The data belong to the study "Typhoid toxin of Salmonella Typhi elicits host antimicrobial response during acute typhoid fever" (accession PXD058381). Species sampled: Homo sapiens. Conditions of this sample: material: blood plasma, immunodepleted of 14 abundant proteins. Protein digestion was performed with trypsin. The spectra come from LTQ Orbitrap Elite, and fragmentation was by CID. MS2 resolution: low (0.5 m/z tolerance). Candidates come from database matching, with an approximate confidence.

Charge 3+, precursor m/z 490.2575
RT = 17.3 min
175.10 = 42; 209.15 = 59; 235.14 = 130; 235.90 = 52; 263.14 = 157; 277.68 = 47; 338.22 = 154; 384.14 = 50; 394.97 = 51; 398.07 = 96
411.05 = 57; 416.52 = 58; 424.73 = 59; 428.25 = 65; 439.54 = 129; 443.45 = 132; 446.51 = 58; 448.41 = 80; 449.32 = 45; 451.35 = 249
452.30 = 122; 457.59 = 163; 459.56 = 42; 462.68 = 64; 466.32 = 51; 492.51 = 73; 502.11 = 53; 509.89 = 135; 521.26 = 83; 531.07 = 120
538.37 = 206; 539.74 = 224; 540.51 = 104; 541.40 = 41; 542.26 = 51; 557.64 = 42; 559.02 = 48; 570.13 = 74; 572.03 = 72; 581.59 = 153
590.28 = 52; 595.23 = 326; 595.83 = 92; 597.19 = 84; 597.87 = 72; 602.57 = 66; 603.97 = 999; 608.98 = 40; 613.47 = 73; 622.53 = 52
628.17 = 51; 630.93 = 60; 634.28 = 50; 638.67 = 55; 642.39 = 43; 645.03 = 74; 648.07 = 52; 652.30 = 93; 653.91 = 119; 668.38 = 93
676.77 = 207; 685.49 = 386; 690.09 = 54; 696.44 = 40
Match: VYKPSAGNNSLYR (99%)
Chemical formula: C65H101N19O20 | Calculated mass: 1467.7470 Da | Mass error: +2.5 ppm | Bonds covered: 8 of 12 | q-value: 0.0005 | Protein match: Beta-2-glycoprotein 1 (APOH, P02749) | Location: 155-167 | Organism: Homo sapiens | Observed mass: 1467.751 Da
Assigned peaks: {"y11^2": 603.97, "y12^2": 685.49, "y3": 451.35, "y10^2": 539.74, "y4": 538.37, "b2": 263.14, "y2": 338.22, "b10^2": 509.89, "a2": 235.14, "y5": 652.30, "y4-NH3": 521.26, "b9^2": 466.32, "y1": 175.10}